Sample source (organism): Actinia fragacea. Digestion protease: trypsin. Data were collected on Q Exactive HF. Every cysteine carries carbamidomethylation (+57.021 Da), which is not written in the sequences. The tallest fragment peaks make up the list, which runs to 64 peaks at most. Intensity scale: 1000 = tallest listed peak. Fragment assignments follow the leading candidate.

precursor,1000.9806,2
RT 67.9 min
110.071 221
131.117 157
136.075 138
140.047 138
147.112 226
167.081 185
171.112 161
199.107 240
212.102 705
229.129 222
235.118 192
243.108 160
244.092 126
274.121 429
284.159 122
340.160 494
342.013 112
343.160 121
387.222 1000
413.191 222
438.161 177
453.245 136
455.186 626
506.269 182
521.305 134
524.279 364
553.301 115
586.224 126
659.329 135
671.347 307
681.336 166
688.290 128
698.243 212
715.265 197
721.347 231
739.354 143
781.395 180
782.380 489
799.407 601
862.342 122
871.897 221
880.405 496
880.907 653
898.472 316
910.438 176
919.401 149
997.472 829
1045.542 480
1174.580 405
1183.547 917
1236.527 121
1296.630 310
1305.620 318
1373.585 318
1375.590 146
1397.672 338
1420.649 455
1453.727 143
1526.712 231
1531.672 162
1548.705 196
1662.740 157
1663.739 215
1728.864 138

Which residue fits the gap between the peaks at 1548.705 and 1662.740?
They sit 114.035 apart, and that matches asparagine (N) (residue mass 114.043).

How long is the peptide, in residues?
Peptide length = 18 residues.

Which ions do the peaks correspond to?
387.222: y4; 524.279: y5; 671.347: y6; 799.407: y7; 898.472: y8; 1045.542: y9; 1174.580: y10; 1305.620: y11; 1420.649: y12; 1548.705: y13; 1662.740: y14; 880.405: y15^2+; 453.245: b5; 171.112: y2-18; 506.269: y5-18; 781.395: y7-18; 782.380: y7-17; 1531.672: y13-17; 871.897: y15-17^2+; 340.160: int(PNQ); 413.191: int(QFH); 455.186: int(PNQD); 586.224: int(PNQDM); 715.265: int(PNQDME); 110.071: imm(H); 880.907: y15^2+ M+1; 1663.739: y14 M+1

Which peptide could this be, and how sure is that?
AGLPNQDMEFVQFHPTGI
P(correct): 99%
Other contenders: none

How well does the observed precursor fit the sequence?
From the calculated m/z, 1000.9804, an error of +0.2 ppm follows.

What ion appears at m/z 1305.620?
m/z 1305.620, ion y11, the last 11 residues (MEFVQFHPTGI), charge 1+.

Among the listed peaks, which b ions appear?
b5.

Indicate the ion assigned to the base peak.
The annotation at m/z 387.222 is y4, which stands for the last 4 residues (PTGI), charge 1+.